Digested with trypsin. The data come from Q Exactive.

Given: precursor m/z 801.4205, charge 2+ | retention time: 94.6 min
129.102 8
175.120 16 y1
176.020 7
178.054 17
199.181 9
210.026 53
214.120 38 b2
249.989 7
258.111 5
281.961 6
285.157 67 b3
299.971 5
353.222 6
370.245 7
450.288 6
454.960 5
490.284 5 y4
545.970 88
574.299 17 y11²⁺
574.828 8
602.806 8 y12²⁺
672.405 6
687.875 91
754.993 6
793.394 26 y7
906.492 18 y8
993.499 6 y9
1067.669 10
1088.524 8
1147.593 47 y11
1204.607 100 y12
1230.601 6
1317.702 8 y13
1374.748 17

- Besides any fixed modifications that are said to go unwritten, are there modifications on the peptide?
  No modification to report.

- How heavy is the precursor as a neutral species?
  Neutral mass = 2 × (m/z − 1.00728) = 1600.826 Da.

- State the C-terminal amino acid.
  Arginine, R.

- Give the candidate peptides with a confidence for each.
  VNAIGPGSISTDMLAR (secure)

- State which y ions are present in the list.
  y1, y4, y7, y8, y9, y11, y12 and y13.